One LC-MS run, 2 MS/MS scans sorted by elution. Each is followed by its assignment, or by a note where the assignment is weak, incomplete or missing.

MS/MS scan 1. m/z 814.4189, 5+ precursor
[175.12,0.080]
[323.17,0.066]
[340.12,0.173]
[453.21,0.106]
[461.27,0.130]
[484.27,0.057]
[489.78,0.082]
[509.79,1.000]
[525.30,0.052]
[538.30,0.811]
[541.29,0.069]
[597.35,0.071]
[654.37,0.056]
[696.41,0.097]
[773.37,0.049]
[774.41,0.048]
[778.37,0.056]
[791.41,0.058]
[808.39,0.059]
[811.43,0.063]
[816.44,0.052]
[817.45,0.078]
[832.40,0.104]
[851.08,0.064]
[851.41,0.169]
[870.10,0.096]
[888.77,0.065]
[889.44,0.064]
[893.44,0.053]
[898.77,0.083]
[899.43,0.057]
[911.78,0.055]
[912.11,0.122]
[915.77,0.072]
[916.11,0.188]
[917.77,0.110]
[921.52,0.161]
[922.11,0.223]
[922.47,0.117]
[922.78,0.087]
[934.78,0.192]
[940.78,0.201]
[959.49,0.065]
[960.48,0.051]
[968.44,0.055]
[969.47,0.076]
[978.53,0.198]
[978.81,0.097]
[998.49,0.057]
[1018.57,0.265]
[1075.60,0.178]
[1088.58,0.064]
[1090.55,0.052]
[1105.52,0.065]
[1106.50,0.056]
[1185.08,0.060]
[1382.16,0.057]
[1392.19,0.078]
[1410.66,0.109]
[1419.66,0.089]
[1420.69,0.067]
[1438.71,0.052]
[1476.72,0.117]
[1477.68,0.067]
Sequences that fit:
1) DSHIWSIEH[+57.0215]PTYSALTRPLC[+57.0215]ELSSLVPPQVLATHR: 25%
2) DSHIWSIEHPTYSALTRPLC[+57.0215]E[+57.0215]LSSLVPPQVLATHR: 10%
3) something unlisted: 65%
These differ only in where the modification sits.
Annotated peaks under the best match: [(509.79, "y9^2"), (1018.57, "y9"), (340.12, "b3"), (851.41, "b21^3 isotope"), (921.52, "y8"), (461.27, "y8^2"), (917.77, "b23^3"), (1410.66, "b24-H2O^2"), (453.21, "b4"), (696.41, "y6"), (175.12, "y1"), (597.35, "y5"), (323.17, "int(PPQ)"), (888.77, "b22^3"), (851.08, "b21^3"), (791.41, "y34^5"), (484.27, "y4"), (968.44, "b8")]

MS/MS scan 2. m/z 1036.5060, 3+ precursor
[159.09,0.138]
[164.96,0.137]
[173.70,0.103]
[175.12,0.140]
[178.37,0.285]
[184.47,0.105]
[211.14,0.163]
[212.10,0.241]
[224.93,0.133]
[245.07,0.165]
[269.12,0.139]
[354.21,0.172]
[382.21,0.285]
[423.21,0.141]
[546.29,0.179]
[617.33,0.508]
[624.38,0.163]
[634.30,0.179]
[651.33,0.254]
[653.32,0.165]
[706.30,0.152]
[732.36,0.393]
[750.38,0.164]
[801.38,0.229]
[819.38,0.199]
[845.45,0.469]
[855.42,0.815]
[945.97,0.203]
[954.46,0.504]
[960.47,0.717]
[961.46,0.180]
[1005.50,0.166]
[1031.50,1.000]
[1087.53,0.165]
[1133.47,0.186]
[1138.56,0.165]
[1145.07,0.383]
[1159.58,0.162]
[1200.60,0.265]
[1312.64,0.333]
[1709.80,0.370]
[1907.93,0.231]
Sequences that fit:
1) ILSDTGMTPGGGIPTPNWD[-18.0106]ALADIDAGGGVTR: 40%
2) something unlisted: 60%
Annotated peaks: [(1031.50, "y11"), (855.42, "y17^2"), (960.47, "y10"), (617.33, "y7"), (954.46, "y19^2"), (845.45, "y9"), (732.36, "y8"), (1145.07, "y24^2"), (1709.80, "y17"), (1312.64, "y14"), (382.21, "int(PGGGI)"), (1200.60, "b13"), (212.10, "int(PN)"), (1907.93, "y19"), (801.38, "b8-H2O"), (945.97, "y19-NH3^2"), (819.38, "b8"), (546.29, "y6"), (1087.53, "b12"), (211.14, "int(IP)"), (175.12, "y1"), (269.12, "int(PGGG)"), (159.09, "immonium W")]

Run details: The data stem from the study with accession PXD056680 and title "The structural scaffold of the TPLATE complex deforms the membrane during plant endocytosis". Sample from Arabidopsis thaliana. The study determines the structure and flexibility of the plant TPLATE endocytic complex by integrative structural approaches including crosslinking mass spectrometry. Digestion: trypsin.